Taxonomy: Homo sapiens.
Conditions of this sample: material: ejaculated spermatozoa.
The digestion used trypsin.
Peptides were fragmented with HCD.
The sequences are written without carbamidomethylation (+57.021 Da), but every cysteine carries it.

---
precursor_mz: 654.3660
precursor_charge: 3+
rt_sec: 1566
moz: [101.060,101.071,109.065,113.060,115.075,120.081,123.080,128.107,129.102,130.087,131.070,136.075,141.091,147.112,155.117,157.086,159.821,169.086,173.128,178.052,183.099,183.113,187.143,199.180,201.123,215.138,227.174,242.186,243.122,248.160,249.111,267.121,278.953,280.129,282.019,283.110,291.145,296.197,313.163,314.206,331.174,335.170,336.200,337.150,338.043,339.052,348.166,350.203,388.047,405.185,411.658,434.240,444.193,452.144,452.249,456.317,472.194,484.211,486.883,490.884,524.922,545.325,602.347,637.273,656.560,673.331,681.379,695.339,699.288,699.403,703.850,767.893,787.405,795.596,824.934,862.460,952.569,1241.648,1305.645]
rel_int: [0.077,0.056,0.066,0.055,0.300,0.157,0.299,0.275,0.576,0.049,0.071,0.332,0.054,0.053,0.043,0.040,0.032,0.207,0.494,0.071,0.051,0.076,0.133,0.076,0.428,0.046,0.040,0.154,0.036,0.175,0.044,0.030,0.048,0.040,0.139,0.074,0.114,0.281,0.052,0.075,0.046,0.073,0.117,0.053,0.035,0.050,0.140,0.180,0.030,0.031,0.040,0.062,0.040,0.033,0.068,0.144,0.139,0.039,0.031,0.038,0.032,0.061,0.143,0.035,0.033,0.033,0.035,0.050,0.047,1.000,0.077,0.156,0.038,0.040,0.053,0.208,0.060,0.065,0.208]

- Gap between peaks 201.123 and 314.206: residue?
  gap=113.083; residue=leucine or isoleucine (L/I); residue mass=113.084

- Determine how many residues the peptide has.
  18 residues.

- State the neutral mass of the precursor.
  It is 1960.076 Da, since (m/z − 1.00728) × 3 gives that value.

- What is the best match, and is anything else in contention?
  {"VTIIKTPAQM(+15.99)YPGPTVTK": "99%"}

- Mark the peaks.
  699.403 -> y7 | 129.102 -> y1-H2O | 173.128 -> a2 | 201.123 -> b2 | 136.075 -> immonium Y | 296.197 -> b3-H2O | 1305.645 -> y12 | 862.460 -> y8 | 350.203 -> y7^2 | 248.160 -> y2 | 767.893 -> y14^2 | 242.186 -> IK internal | 456.317 -> TIIK internal | 602.347 -> y6 | 187.143 -> TI-CO internal | 703.850 -> y13^2 | 183.113 -> b2-H2O | 199.180 -> II-CO internal | 314.206 -> b3 | 452.249 -> PGPTV internal | 1241.648 -> y12-CH4SO | 545.325 -> y5 | 952.569 -> b9 | 101.071 -> immonium Q | 147.112 -> y1 | 695.339 -> y13-NH3^2 | 130.087 -> y1-NH3 | 215.138 -> TI internal | 227.174 -> II internal

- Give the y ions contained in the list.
  y1, y2, y5, y6, y7, y8, y12, y13 and y14.

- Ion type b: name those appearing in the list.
  b2, b3 and b9.